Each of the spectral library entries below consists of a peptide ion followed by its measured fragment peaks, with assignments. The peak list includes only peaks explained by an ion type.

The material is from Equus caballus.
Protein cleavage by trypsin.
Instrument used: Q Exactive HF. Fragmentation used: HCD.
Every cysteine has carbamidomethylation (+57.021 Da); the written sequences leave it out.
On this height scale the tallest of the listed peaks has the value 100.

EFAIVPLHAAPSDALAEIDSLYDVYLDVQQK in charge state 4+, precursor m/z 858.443
249.124   36 = a2
258.145   19 = y2-NH3
275.173   13 = y2
277.117   13 = b2
314.171   17 = int(LAE)
348.156   30 = b3
385.219   16 = y3-H2O
386.204   21 = y3-NH3
392.182   13 = int(LYD)
403.230   30 = y3
443.229   40 = b4-H2O
461.239   12 = b4
490.277   24 = int(PLHAA)
502.301   27 = y4
542.303   20 = b5-H2O
560.306   13 = b5
617.323   60 = y5
674.848   19 = b13²⁺
710.370   15 = b14²⁺
710.869   17 = b14²⁺ iso1
730.410   50 = y6
757.910   14 = b15-H2O²⁺
866.946   17 = b17²⁺
893.477   100 = y7
992.557   22 = y8
1031.568   21 = b10-H2O
1107.553   49 = y9
1270.643   69 = y10
1330.704   16 = b13-H2O
1401.726   13 = b14-H2O
1402.730   21 = b14-H2O iso1
1419.710   20 = b14
Match probability: 0.99

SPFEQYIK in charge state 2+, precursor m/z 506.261
120.081   75 = Imm-F
129.102   33 = y1-H2O
130.086   36 = y1-NH3
136.076   20 = Imm-Y
147.113   62 = y1
157.097   69 = a2
185.093   32 = b2
217.134   22 = int(PF-CO)
245.129   11 = int(PF)
249.124   7 = int(FE-CO)
258.108   7 = int(EQ)
260.198   14 = y2
277.119   11 = int(FE)
292.130   6 = int(QY)
314.151   10 = b3-H2O
332.160   6 = b3
374.172   8 = int(PFE)
405.178   13 = int(FEQ)
421.175   8 = int(EQY)
423.263   18 = y3
462.745   98 = y7²⁺
502.231   10 = int(PFEQ)
551.320   17 = y4
568.242   13 = int(FEQY)
589.259   9 = b5
662.354   9 = y5-H2O
665.296   12 = int(PFEQY)
680.362   56 = y5
752.322   86 = b6
827.430   100 = y6
924.489   10 = y7
Match probability: 0.99

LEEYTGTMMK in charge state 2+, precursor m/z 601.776
129.103   16 = y1-H2O
130.086   13 = y1-NH3
136.076   11 = Imm-Y
147.113   32 = y1
215.139   100 = a2
243.134   54 = b2
278.153   13 = y2
409.196   11 = y3
567.261   21 = y5
668.311   35 = y6
960.418   53 = y8
1089.469   19 = y9
Match probability: 0.99

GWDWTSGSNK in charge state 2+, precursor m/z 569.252
129.102   17 = y1-H2O
130.085   5 = y1-NH3
147.113   11 = y1
159.091   25 = Imm-W
171.077   2 = int(TS-H2O)
189.087   3 = int(TS)
216.113   72 = a2
244.108   71 = b2
261.156   10 = y2
274.119   8 = int(WD-CO)
302.113   13 = int(WD)
348.189   7 = y3
359.135   25 = b3
403.159   3 = int(DWT)
405.209   17 = y4
474.232   3 = y5-H2O
475.216   3 = y5-NH3
492.242   40 = y5
560.245   2 = p-H2O²⁺
575.279   5 = y6-H2O
576.260   3 = y6-NH3
593.289   62 = y6
761.358   5 = y7-H2O
762.343   4 = y7-NH3
779.368   51 = y7
876.385   12 = y8-H2O
877.374   7 = y8-NH3
894.395   100 = y8
Match probability: 0.99